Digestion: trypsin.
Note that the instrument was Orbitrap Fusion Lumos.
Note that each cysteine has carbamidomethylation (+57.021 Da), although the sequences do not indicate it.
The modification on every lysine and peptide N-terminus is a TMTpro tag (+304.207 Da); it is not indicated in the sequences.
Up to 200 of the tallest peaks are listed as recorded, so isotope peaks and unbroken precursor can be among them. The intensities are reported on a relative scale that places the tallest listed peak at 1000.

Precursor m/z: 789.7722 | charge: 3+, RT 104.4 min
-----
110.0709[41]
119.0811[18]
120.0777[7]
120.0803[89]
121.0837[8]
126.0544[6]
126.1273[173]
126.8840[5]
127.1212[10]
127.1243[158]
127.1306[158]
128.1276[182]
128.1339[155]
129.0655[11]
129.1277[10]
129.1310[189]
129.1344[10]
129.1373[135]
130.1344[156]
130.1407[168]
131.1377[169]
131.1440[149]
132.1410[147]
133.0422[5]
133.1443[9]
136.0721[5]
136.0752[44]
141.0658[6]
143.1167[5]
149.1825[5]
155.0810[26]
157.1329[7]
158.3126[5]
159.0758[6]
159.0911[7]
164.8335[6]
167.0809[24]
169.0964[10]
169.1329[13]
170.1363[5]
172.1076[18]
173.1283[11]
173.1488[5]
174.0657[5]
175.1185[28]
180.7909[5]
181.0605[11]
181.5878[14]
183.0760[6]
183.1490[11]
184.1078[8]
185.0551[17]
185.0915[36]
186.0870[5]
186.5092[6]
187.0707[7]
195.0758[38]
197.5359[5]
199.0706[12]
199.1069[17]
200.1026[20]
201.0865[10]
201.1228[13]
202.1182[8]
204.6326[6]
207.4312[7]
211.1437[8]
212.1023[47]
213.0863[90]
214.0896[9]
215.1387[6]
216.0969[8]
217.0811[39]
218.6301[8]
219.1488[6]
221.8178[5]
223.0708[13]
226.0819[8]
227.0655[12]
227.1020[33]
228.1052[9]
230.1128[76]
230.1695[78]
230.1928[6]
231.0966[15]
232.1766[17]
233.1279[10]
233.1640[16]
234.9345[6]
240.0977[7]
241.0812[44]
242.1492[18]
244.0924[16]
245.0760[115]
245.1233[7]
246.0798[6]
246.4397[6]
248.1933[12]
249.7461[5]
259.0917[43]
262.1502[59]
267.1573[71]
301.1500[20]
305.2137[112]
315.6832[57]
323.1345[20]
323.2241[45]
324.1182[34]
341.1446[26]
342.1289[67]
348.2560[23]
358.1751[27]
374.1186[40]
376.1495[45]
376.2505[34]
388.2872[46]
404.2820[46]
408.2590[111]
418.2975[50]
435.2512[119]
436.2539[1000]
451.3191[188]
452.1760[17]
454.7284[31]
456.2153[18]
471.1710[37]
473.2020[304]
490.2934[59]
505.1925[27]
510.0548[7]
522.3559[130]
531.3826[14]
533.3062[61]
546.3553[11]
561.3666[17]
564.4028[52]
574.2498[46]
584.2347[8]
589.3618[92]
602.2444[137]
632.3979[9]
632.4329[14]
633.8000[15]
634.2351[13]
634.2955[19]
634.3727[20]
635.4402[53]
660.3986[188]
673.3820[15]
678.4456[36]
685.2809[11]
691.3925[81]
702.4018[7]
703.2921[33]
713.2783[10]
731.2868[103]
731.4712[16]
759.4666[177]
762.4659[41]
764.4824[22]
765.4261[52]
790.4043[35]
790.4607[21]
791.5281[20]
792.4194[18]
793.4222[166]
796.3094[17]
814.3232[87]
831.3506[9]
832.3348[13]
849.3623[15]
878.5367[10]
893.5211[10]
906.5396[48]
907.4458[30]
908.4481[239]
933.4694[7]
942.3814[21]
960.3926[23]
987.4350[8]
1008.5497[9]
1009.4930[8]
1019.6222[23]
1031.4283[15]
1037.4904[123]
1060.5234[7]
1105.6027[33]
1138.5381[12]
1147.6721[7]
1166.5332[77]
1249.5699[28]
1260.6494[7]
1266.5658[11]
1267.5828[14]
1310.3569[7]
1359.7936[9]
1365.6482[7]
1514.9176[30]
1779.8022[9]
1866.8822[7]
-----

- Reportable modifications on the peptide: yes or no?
  None to report.

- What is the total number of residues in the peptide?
  The peptide has 16 residues.

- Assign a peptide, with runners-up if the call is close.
  1) ANVAVFLQDPDEEIAK: near certain, 99%

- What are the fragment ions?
  120.0803,Imm-F
121.0837,Imm-F iso1
126.1273,reporter
127.1212,reporter
127.1243,reporter
127.1306,reporter
128.1276,reporter
128.1339,reporter
129.1277,reporter
129.1310,reporter
129.1344,reporter
129.1373,reporter
130.1344,reporter
130.1407,reporter
131.1377,reporter
131.1440,reporter
132.1410,reporter
133.1443,reporter
305.2137,intact tag
348.2560,a1
376.2505,b1
451.3191,y1
490.2934,b2
522.3559,y2
561.3666,a3
589.3618,b3
635.4402,y3
660.3986,b4
731.4712,a5
759.4666,b5
764.4824,y4
878.5367,a6
893.5211,y5
906.5396,b6
1008.5497,y6
1019.6222,b7
1105.6027,y7
1147.6721,b8

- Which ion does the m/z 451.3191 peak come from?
  The peak at m/z 451.3191 comes from y1, that is, the last residue (K), charge 1+.